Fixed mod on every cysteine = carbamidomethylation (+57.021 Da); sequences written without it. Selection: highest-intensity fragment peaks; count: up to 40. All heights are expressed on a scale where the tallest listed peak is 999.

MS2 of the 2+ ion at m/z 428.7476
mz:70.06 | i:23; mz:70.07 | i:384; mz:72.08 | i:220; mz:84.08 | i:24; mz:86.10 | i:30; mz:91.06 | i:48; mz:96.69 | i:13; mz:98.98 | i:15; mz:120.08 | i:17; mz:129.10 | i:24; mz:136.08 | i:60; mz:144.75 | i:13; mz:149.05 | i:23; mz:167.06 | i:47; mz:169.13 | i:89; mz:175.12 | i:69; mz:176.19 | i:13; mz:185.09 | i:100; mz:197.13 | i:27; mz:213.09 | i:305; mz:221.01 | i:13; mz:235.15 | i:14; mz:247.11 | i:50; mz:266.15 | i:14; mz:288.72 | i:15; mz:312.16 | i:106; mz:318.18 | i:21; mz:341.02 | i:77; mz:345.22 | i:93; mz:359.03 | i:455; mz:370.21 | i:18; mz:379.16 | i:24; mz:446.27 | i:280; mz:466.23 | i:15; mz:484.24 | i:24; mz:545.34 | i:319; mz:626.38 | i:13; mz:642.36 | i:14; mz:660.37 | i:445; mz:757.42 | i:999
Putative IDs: {"VPDVTAVR": "99%"}
Modified residues: none; Chemical formula: C37H65N11O12; Monoisotopic mass: 855.4814 Da; Precursor mass error: -0.9 ppm; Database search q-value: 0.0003; Taxon: Verticillium dahliae; Neutral mass: 855.481 Da; Residues whose order the peaks leave open: A6-V7
Assigned peaks: immonium P (70.07); immonium V (72.08); a2 (169.13); y1 (175.12); internal PD-CO (185.09); b2 (197.13); internal PD (213.09); b3 (312.16); y3 (345.22); y7-H2O^2 (370.21); y4 (446.27); internal PDVTA (484.24); y5 (545.34); y6-H2O (642.36); y6 (660.37); y7 (757.42)

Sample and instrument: The analysed material came from Verticillium dahliae JR2. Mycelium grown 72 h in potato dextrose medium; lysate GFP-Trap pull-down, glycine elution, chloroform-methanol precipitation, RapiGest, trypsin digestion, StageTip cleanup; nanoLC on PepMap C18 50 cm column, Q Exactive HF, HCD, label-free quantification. Conditions of this sample: strain: JR2; material: mycelium; medium: potato dextrose medium; time: 72 h growth; extract: GFP-Trap affinity pull-down. Enzymatic digestion was performed using trypsin. Measurements were performed with Q Exactive HF as the instrument. Note that fragments of known charge are reported as if singly charged.